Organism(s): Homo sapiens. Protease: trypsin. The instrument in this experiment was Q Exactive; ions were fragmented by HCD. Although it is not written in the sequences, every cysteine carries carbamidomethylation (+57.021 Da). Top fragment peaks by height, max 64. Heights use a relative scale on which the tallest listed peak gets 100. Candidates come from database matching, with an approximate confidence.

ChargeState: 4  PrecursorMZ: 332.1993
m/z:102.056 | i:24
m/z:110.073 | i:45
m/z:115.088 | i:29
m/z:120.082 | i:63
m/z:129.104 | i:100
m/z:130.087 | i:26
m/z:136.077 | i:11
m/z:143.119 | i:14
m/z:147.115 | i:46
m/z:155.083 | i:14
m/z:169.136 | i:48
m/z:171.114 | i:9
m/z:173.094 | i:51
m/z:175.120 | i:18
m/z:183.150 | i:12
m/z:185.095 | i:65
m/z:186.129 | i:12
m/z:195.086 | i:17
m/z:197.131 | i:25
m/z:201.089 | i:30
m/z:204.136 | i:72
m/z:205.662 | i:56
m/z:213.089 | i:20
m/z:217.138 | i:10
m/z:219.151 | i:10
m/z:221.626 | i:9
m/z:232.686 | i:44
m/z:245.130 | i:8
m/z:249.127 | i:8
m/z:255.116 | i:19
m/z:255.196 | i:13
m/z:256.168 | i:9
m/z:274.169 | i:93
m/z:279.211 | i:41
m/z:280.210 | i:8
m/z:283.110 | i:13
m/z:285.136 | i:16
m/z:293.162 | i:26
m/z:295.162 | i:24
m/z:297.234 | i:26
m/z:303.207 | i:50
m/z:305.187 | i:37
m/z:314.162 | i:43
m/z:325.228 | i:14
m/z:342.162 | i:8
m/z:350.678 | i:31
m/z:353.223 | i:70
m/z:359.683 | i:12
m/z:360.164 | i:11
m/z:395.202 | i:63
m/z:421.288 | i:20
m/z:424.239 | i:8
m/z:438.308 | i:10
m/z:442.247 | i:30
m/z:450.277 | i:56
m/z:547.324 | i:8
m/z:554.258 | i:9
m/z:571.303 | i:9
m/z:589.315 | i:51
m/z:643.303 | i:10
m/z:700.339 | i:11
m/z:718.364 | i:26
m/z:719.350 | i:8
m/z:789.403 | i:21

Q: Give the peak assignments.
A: {"immonium E": 102.056, "immonium H": 110.073, "immonium F": 120.082, "y1-H2O": 129.104, "y1-NH3": 130.087, "y1": 147.115, "y4^2": 221.626, "y5^2": 295.162, "y3": 305.187, "KPV internal": 325.228, "FHG internal": 342.162, "y6-H2O^2": 350.678, "y6^2": 359.683, "y7^2": 395.202, "b4-NH3": 421.288, "y4-H2O": 424.239, "b4": 438.308, "y4": 442.247, "y5-H2O": 571.303, "y5": 589.315, "y6-H2O": 700.339, "y6": 718.364, "y7": 789.403}

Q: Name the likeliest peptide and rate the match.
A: LKPVVAEFHGTK
ID confidence: 99%
Other possibilities: none found

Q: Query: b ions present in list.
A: b4.

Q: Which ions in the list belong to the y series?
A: y1, y3, y4, y5, y6 and y7.

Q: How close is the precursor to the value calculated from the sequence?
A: Expected m/z 332.1949; deviation +13.4 ppm.